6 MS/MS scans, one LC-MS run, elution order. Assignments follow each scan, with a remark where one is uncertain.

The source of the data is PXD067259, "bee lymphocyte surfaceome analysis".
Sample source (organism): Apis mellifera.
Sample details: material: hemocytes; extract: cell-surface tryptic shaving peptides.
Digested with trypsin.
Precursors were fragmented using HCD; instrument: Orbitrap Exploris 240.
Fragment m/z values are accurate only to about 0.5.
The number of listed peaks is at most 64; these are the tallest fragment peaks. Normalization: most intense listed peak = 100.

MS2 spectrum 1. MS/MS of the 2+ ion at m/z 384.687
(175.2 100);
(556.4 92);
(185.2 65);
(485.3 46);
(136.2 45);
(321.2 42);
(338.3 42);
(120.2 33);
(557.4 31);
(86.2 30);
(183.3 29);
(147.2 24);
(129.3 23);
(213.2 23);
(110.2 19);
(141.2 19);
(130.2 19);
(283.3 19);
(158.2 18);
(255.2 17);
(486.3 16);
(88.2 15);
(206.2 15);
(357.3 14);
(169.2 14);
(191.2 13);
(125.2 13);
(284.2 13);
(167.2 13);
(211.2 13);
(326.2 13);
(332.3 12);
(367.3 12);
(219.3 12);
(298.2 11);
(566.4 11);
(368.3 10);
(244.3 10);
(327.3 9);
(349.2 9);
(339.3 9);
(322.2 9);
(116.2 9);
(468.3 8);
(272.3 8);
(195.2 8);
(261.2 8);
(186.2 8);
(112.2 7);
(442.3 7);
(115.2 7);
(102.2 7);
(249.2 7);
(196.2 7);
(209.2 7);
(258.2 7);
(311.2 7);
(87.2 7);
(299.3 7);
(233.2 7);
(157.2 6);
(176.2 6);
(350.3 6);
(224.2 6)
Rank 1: none found

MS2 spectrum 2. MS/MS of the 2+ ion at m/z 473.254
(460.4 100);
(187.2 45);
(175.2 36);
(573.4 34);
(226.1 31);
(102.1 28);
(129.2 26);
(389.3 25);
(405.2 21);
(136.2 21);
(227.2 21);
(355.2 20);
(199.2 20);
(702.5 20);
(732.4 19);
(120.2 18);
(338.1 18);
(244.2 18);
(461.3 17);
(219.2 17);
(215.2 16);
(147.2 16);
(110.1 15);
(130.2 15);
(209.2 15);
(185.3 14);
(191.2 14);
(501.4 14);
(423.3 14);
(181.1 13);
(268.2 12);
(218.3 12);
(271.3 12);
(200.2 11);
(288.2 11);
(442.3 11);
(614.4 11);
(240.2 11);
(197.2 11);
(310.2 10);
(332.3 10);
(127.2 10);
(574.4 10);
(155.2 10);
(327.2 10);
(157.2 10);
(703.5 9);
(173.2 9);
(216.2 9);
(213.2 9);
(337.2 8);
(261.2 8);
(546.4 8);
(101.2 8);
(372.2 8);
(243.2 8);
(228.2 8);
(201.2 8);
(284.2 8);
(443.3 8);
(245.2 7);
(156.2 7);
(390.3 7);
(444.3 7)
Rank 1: ENEIATLR
Confidence: high
Alternatives: -
Theoretical neutral mass: 944.4927 Da | Residues whose order the peaks leave open: E1-N2
Peak labels: 175.2 -> y1, 288.2 -> y2, 389.3 -> y3, 460.4 -> y4, 573.4 -> y5, 702.5 -> y6, 244.2 -> b2, 157.2 -> y1-H2O, 271.3 -> y2-NH3, 372.2 -> y3-NH3, 442.3 -> y4-H2O, 226.1 -> b2-H2O, 355.2 -> b3-H2O, 102.1 -> a1, 390.3 -> y3 13C, 461.3 -> y4 13C, 574.4 -> y5 13C, 703.5 -> y6 13C

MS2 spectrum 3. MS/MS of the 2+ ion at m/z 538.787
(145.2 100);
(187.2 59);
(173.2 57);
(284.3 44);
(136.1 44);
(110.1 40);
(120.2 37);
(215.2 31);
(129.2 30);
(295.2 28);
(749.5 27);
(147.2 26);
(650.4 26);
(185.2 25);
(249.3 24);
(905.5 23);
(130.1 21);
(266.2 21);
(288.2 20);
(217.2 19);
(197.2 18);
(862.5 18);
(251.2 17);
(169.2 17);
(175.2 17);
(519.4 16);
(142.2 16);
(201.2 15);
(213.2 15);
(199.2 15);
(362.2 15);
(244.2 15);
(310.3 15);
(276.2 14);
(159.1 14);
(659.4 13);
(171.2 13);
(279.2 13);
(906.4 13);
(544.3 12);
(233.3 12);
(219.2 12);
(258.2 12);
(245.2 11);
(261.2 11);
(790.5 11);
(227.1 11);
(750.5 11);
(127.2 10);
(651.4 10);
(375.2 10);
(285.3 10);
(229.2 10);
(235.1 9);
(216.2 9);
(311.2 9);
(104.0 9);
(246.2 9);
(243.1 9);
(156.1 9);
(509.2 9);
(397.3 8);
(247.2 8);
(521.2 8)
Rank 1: LTIVMNEEK
Confidence: fairly high
Alternatives: -
Theoretical neutral mass: 1075.5583 Da | Residues whose order the peaks leave open: L1-T2, N6-E7
Peak labels: 147.2 -> y1, 276.2 -> y2, 519.4 -> y4, 650.4 -> y5, 749.5 -> y6, 862.5 -> y7, 215.2 -> b2, 129.2 -> y1-H2O, 258.2 -> y2-H2O, 197.2 -> b2-H2O, 310.3 -> b3-H2O, 187.2 -> a2, 104.0 -> M immonium, 651.4 -> y5 13C, 750.5 -> y6 13C

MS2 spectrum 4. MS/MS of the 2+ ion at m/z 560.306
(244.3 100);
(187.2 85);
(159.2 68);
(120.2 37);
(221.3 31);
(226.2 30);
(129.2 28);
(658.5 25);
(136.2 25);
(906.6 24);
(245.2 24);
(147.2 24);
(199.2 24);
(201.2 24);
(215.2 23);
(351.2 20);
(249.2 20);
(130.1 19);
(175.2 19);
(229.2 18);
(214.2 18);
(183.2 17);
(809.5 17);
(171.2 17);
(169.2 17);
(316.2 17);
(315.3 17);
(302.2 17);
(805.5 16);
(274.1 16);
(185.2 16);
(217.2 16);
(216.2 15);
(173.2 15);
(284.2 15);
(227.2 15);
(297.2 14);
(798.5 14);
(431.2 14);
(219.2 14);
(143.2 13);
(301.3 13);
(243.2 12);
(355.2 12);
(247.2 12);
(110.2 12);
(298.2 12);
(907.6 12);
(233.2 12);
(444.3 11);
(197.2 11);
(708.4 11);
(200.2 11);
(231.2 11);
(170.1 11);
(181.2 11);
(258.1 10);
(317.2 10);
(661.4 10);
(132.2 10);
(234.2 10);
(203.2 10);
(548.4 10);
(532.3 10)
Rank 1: GGVTFVDSIPK
Confidence: fairly high
Alternatives: -
Theoretical neutral mass: 1118.5972 Da | Residues whose order the peaks leave open: G1-V3, V6-I9
Peak labels: 147.2 -> y1, 244.3 -> y2, 658.5 -> y6, 805.5 -> y7, 906.6 -> y8, 214.2 -> b3, 315.3 -> b4, 129.2 -> y1-H2O, 226.2 -> y2-H2O, 297.2 -> b4-H2O, 444.3 -> y4 or b5-H2O, 120.2 -> F immonium, 907.6 -> y8 13C

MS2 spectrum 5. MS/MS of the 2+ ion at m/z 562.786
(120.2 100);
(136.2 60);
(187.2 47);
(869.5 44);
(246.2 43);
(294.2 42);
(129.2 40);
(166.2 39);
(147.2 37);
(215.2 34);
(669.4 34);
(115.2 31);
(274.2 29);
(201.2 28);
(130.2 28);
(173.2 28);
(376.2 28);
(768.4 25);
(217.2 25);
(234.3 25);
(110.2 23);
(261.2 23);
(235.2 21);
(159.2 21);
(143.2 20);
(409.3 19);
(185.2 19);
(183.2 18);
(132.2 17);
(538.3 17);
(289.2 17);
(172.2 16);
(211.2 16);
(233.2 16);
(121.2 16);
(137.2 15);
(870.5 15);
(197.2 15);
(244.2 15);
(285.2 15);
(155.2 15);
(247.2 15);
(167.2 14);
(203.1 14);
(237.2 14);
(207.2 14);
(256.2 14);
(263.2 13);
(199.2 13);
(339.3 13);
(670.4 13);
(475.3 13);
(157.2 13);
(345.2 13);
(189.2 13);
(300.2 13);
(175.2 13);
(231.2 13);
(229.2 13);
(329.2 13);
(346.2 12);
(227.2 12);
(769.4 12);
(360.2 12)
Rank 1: AAITVMEDFK
Confidence: high
Alternatives: -
Theoretical neutral mass: 1123.5583 Da | Residues whose order the peaks leave open: none
Peak labels: 147.2 -> y1, 294.2 -> y2, 409.3 -> y3, 538.3 -> y4, 669.4 -> y5, 768.4 -> y6, 869.5 -> y7, 143.2 -> b2, 256.2 -> b3, 129.2 -> y1-H2O, 339.3 -> b4-H2O, 115.2 -> a2, 329.2 -> a4, 120.2 -> F immonium, 670.4 -> y5 13C, 769.4 -> y6 13C, 870.5 -> y7 13C

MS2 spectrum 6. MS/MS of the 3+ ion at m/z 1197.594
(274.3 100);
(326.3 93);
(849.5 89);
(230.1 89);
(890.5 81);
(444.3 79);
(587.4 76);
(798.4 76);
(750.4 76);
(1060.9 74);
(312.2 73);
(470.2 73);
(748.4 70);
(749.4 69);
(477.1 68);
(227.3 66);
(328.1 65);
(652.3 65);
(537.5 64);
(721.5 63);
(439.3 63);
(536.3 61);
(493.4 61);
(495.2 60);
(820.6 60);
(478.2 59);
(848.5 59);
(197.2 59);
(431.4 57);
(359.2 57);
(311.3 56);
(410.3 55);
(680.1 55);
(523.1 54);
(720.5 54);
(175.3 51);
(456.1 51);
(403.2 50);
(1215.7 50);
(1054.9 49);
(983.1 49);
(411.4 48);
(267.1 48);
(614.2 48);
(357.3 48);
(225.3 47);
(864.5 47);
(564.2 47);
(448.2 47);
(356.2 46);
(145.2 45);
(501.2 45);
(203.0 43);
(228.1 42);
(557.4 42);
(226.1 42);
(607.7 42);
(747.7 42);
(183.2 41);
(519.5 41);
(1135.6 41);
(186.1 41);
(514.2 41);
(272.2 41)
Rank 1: no reliable match